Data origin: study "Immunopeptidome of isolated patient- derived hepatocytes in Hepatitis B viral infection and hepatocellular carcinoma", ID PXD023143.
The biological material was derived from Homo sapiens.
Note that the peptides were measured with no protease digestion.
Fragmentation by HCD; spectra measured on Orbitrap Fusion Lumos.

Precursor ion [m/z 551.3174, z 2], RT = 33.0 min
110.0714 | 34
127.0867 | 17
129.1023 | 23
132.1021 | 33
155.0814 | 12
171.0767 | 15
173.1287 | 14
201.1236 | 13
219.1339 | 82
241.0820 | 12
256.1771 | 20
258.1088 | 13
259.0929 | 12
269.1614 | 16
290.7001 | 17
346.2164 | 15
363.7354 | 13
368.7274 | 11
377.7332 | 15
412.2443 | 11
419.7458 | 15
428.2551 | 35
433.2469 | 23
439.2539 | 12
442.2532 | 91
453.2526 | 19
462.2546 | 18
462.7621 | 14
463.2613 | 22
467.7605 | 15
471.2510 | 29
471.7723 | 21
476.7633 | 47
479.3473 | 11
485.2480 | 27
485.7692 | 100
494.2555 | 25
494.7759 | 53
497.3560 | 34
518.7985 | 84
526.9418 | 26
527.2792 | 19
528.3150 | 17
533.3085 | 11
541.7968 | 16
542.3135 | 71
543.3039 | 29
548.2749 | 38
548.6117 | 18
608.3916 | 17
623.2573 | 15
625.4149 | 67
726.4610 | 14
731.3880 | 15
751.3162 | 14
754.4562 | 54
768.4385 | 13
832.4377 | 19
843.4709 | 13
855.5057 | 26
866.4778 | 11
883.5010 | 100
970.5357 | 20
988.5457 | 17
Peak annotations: y(1) = 132.1021, y(2)-H2O = 201.1236, y(2) = 219.1339, internal EE-H2O = 241.0820, b(2) = 256.1771, internal QE = 258.1088, internal EE = 259.0929, b(6)-H2O^2 = 368.7274, b(6)^2 = 377.7332, b(7)-H2O^2 = 433.2469, b(7)^2 = 442.2532, b(8)-H2O^2 = 476.7633, b(4)-H2O = 479.3473, b(8)^2 = 485.7692, b(4) = 497.3560, p-H2O^2 = 542.3135, b(5)-NH3 = 608.3916, b(5) = 625.4149, a(6) = 726.4610, b(6) = 754.4562, a(7) = 855.5057, b(7)-NH3 = 866.4778, b(7) = 883.5010, b(8) = 970.5357
Suggested sequence: VRKIQEESL
P(correct): 99%
Other contenders: -
PTMs: none
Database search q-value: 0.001
Observed mass: 1100.620 Da
Residues whose order the peaks leave open: V1-R2, K3-I4